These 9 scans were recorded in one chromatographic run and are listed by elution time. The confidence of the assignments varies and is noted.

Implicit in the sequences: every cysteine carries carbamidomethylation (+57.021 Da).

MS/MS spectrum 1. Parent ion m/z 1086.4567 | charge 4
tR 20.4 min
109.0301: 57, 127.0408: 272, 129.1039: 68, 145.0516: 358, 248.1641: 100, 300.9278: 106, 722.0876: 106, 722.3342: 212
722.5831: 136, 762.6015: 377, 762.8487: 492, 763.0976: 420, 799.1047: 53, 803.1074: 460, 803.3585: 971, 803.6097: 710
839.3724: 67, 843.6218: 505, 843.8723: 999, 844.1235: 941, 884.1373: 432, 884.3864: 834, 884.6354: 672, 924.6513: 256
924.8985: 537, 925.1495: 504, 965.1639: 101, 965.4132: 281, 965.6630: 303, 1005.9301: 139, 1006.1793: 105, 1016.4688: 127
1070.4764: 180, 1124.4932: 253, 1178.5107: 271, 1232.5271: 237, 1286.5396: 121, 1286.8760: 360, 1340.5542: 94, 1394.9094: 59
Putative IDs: no confident match
Observed mass: 4341.798 Da

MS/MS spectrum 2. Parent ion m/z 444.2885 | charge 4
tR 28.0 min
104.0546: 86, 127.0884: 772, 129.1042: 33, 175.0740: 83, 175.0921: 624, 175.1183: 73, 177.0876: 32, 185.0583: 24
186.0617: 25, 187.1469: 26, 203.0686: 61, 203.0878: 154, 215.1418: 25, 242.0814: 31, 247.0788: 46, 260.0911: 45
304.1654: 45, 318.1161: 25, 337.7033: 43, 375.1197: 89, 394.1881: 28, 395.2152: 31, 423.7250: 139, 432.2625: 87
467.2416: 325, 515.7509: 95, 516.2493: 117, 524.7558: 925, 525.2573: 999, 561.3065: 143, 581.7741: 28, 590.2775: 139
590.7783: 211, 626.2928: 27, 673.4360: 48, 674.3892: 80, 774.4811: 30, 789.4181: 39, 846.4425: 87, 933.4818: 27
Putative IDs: no confident match
Observed mass: 1773.125 Da

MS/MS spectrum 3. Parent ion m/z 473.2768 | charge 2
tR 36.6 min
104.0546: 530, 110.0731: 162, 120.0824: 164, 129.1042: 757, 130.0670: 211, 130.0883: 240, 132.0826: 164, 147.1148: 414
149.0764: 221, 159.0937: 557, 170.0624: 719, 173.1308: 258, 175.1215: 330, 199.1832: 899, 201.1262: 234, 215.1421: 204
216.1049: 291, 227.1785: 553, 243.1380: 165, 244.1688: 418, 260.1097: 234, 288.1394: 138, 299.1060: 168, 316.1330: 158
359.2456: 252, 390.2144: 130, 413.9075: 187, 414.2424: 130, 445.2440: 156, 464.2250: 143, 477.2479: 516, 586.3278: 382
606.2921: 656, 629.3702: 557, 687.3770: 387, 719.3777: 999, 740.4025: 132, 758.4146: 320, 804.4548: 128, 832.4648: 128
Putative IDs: {"LLIESGASR": "98%"}
PTMs: none
Elemental formula: C40H72N12O14
Protein match: Deoxyribose-phosphate aldolase (deoC, A0AAW9K315)
Observed mass: 944.539 Da
Marked peaks:
175.1215: y(1)
199.1832: a(2)
227.1785: b(2)
390.2144: y(4)
477.2479: y(5)
606.2921: y(6)
719.3777: y(7)
832.4648: y(8)

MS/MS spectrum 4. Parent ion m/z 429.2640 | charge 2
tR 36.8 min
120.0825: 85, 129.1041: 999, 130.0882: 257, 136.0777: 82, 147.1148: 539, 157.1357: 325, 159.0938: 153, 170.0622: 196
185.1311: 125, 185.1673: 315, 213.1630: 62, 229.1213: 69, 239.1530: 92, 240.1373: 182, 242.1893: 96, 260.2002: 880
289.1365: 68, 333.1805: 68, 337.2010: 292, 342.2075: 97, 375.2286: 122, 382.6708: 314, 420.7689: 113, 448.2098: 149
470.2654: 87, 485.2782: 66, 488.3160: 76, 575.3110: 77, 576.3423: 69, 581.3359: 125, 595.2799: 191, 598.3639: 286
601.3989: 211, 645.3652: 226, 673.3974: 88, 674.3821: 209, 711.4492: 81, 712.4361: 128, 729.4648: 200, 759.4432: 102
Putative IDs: none found
Observed mass: 856.513 Da

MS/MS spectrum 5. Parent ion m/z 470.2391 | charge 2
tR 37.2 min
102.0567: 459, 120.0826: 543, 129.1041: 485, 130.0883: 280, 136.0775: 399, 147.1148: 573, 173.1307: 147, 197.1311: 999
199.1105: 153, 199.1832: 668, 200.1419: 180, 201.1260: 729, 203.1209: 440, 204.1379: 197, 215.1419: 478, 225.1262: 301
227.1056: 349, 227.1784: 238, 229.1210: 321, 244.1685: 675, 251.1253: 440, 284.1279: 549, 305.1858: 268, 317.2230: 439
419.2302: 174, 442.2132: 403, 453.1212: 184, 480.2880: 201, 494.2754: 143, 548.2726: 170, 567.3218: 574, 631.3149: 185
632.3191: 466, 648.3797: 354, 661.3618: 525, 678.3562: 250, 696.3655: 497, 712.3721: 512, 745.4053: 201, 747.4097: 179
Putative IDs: {"FMLESGQK": "80%"}
Observed mass: 938.464 Da
Marked peaks:
120.0826: imm F
130.0883: y(1)-17
147.1148: y(1)
251.1253: a(2)
419.2302: y(4)
548.2726: y(5)
661.3618: y(6)

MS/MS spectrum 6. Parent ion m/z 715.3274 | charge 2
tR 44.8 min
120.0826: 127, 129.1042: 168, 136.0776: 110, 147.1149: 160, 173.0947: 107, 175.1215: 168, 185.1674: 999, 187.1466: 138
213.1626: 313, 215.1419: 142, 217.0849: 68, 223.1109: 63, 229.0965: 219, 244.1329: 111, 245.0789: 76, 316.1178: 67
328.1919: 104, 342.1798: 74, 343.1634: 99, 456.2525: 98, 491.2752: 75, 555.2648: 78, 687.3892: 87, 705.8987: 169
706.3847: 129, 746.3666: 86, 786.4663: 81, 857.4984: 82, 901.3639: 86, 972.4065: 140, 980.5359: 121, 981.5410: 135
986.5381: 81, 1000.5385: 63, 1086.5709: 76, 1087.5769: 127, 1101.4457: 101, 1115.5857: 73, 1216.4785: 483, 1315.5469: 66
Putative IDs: no confident match
Observed mass: 1428.640 Da

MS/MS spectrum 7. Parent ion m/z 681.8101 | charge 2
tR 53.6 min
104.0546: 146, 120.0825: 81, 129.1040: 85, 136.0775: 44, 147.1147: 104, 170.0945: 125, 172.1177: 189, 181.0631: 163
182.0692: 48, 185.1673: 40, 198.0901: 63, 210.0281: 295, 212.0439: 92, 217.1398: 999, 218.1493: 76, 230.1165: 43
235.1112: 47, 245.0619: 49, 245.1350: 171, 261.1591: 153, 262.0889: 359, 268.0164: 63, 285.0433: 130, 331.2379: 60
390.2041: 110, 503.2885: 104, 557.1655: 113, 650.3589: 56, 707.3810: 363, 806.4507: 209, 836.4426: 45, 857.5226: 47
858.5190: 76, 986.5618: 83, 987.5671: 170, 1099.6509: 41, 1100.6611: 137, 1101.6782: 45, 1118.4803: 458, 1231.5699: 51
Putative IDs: no peptide assigned
Observed mass: 1361.606 Da

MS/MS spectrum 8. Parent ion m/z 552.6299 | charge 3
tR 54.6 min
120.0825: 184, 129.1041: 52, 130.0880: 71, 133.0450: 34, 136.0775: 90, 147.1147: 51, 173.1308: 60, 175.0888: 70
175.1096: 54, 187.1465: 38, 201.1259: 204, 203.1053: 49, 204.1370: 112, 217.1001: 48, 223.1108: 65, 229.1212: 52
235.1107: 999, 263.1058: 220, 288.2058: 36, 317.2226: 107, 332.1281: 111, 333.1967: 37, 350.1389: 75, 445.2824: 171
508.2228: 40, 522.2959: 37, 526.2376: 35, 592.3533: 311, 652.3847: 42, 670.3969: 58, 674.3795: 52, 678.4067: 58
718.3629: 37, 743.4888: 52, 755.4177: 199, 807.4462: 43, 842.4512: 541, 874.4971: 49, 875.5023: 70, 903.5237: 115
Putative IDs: {"EELHQVVNFWLNK": "30%"}
Observed mass: 1654.868 Da
Marked peaks:
120.0825: imm F
130.0880: y(1)-17
147.1147: y(1)
718.3629: b(6)-18

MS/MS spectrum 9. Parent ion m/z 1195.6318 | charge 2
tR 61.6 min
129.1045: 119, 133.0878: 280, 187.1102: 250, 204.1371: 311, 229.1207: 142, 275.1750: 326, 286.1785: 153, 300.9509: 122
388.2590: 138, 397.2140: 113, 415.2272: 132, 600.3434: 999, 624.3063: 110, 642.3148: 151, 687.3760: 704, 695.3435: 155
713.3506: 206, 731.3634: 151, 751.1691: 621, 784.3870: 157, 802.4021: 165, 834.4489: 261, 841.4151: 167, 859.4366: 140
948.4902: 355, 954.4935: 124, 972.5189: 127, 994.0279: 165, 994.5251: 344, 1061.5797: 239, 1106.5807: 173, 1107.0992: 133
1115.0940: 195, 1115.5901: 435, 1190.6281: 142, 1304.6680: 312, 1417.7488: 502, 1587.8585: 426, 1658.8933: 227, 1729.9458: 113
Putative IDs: no confident match
Observed mass: 2389.249 Da

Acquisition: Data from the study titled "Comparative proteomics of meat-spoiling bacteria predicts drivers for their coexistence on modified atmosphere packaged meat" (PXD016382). The proteins were cleaved with trypsin. MS instrument: Q Exactive HF-X | fragmentation: HCD.